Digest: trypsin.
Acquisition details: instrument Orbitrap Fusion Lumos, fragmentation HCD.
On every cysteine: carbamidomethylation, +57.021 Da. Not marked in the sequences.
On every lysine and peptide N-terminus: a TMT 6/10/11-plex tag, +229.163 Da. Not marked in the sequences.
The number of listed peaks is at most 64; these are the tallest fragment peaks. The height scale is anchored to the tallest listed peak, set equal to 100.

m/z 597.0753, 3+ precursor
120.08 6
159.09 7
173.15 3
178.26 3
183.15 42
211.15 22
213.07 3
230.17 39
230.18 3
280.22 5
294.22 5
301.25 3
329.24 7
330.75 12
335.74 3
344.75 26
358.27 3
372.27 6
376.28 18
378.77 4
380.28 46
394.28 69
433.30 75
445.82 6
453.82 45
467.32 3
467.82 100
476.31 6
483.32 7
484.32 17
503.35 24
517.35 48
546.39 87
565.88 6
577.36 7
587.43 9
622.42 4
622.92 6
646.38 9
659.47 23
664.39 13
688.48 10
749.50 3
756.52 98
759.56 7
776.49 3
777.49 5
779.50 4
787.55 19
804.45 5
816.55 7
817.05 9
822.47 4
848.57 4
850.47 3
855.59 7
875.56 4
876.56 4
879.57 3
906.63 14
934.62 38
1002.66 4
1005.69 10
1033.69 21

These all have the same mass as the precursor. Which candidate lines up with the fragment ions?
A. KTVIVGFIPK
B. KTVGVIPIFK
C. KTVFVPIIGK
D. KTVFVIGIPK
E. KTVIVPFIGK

Candidate C, KTVFVPIIGK.

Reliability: very high, 99%
Peak assignments:
m/z 376.28: y1
m/z 433.30: y2
m/z 546.39: y3
m/z 659.47: y4
m/z 756.52: y5
m/z 378.77: y5(2+)
m/z 855.59: y6
m/z 1002.66: y7
m/z 587.43: b1
m/z 294.22: b1(2+)
m/z 688.48: b2
m/z 344.75: b2(2+)
m/z 787.55: b3
m/z 394.28: b3(2+)
m/z 934.62: b4
m/z 467.82: b4(2+)
m/z 1033.69: b5
m/z 517.35: b5(2+)
m/z 565.88: b6(2+)
m/z 622.42: b7(2+)
m/z 358.27: y1-H2O
m/z 335.74: b2-H2O(2+)
m/z 759.56: a3
m/z 906.63: a4
m/z 1005.69: a5
m/z 183.15: PI-CO internal
m/z 211.15: PI internal
m/z 120.08: F immonium
m/z 230.17: intact tag